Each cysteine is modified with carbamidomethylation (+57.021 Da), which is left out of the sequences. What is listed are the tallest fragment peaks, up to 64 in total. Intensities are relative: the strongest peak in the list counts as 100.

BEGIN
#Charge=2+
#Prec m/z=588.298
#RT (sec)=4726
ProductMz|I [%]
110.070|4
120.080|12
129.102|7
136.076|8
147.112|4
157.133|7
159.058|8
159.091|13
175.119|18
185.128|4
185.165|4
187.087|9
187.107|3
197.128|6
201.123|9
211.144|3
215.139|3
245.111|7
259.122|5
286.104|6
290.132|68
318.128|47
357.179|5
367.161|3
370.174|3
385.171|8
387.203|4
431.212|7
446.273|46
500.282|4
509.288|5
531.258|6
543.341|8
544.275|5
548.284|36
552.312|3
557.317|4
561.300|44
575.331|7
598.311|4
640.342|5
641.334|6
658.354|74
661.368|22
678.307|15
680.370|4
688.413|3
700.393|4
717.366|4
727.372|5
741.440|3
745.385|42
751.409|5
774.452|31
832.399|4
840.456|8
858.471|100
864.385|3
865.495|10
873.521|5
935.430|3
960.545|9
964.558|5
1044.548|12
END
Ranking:
#1 MWLSPN(deam)GTIR, probability 0.99
Intensity explained: 61%
Precursor neutral mass: 1174.581 Da
Identified fragments:
175.119,y1
446.273,y4
561.300,y5
658.354,y6
745.385,y7
858.471,y8
1044.548,y9
318.128,b2
431.212,b3
544.275,y5-NH3
640.342,y6-H2O
727.372,y7-H2O
840.456,y8-H2O
290.132,a2
197.128,TI-H2O internal
201.123,LS internal
215.139,TI internal
387.203,WLS internal
159.091,imm W

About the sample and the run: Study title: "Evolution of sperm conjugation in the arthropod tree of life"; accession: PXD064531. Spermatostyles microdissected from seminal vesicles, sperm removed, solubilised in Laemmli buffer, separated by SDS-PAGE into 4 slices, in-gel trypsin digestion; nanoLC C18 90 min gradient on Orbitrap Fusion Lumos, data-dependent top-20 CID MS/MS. Conditions of this sample: organism: Cuerna striata; material: spermatostyles (pooled from several males); extract: SDS-PAGE gel slice, in-gel tryptic digest; fraction: gel slice 2. Proteins were digested with trypsin. Acquisition instrument: Orbitrap Fusion Lumos.